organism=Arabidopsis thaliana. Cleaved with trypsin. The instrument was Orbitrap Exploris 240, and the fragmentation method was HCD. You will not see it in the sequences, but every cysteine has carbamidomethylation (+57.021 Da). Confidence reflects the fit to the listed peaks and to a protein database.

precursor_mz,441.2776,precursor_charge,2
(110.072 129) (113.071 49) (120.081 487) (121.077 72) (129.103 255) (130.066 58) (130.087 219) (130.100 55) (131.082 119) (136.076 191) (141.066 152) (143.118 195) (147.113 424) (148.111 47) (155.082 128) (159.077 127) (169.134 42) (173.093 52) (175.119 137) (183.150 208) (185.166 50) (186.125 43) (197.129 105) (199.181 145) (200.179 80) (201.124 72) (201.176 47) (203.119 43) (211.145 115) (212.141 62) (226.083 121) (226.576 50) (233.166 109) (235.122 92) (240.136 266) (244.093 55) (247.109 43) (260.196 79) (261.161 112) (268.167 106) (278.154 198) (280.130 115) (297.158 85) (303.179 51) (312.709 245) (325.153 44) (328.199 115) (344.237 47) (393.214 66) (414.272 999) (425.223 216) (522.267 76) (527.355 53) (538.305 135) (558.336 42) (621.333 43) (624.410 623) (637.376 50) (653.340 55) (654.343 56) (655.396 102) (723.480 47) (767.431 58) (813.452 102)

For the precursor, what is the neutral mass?
The calculation (m/z − 1.00728) × 2 returns 880.541 Da.

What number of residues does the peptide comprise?
It has 9 residues.

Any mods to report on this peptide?
No reportable modification.

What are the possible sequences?
* GTVPIPGIK (confidence 0.99)

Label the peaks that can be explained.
{"y1-H2O": 129.103, "y1-NH3": 130.087, "a2": 131.082, "b2-H2O": 141.066, "y1": 147.113, "b2": 159.077, "b3-H2O": 240.136, "y2": 260.196, "internal IPG": 268.167, "y6(2+)": 312.709, "y4": 414.272, "y5": 527.355, "y6": 624.410, "y7": 723.480}

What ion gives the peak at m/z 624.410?
The peak at m/z 624.410 is the ion y6, which here means the last 6 residues (PIPGIK), charge 1+.

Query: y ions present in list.
y1, y2, y4, y5, y6 and y7.

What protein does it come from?
Pyridoxal reductase, chloroplastic (PLR1, Q56Y42), residues 314 to 322 (other genes whose proteins hold it: 3).